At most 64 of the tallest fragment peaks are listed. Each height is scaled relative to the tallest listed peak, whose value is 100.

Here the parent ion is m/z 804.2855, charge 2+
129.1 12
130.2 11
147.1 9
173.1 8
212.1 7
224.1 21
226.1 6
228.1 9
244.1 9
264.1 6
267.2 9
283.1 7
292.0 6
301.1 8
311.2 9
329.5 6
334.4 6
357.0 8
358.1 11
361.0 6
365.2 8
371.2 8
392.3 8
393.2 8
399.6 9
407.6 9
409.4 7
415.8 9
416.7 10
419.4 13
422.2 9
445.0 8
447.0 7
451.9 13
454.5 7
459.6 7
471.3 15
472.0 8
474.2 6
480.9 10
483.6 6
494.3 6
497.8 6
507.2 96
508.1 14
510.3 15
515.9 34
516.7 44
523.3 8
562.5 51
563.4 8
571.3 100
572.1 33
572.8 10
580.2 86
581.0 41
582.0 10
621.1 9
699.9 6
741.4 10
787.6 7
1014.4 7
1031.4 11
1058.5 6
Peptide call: [+42.0106]-S[+79.9663]GT[+79.9663]EEDLCHRMK (high)
Modifications: acetylation on the N-terminus, phosphorylation on S1 and phosphorylation on T3 | Formula: C57H96N18O28P2S2 | Monoisotopic mass: 1606.5558 Da | Precursor error: +0.4 ppm | Bond coverage: 7 of 11 | Source protein: Kinesin-like protein KIF18A (Kif18a, Q91WD7) | Residues: 2-13 | Organism: Mus musculus | Observed mass: 1606.556 Da
Interpreted peaks: y1-H2O+ at 129.1, y1+ at 147.1, b2+ at 267.2, y7++ at 451.9, y8-H2O++ at 507.2, y4+ at 571.3, y4+ isotope at 572.1, y11++ at 699.9, y6+ at 787.6, y8-NH3+ at 1014.4, y8+ at 1031.4

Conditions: Sampled organism(s): Mus musculus. Instrument for these spectra: Orbitrap Fusion Lumos. Fragment m/z values are accurate only to about 0.5.